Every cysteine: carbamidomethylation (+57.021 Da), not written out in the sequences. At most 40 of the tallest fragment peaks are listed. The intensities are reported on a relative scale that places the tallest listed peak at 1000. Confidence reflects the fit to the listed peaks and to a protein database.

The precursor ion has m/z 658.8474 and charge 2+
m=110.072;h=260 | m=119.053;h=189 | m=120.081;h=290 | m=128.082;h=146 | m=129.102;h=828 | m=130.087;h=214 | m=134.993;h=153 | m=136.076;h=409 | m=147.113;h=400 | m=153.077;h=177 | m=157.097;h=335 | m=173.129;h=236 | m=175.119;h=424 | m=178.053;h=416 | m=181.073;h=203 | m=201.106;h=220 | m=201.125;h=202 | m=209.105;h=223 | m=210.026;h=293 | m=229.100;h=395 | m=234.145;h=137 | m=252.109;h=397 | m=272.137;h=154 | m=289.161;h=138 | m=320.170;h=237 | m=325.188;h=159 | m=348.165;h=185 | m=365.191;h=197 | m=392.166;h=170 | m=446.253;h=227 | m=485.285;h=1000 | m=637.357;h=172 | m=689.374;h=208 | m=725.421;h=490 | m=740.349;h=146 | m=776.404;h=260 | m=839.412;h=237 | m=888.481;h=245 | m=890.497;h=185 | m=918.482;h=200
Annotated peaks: y1 at 147.113; y2 at 234.145; y6 at 740.349; y7 at 839.412; b1 at 181.073; b2 at 252.109; b3 at 365.191; y1-H2O at 129.102; y1-NH3 at 130.087; a1 at 153.077; imm(H) at 110.072; imm(Y) at 136.076
Candidate sequences:
1. [+43.0058]-HALIVYDDLSK	0.85
2. something unlisted	0.15
Theoretical neutral mass: 1315.6772 Da; Precursor error: +2.3 ppm; Intensity explained: 32%; Bond coverage: 7 of 10; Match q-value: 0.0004; Source protein: ATP synthase subunit alpha, mitochondrial (ATP1, P07251); Residues: 300-310; Organism: Saccharomyces cerevisiae; Order not shown by the fragments: Y6-L9

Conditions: Organisms in this study: Chlamydomonas reinhardtii and Saccharomyces cerevisiae. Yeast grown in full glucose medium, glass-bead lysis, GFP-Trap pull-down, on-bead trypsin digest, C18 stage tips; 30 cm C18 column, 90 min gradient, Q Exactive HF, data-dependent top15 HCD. The sample: material: cell lysate; medium: full medium with 2% glucose; extract: GFP-Trap co-immunoprecipitation, on-bead tryptic digest. The peptides come from proteins digested with trypsin. Data were collected on Q Exactive HF. Fragments with a clear isotope pattern were recalculated as singly charged ions.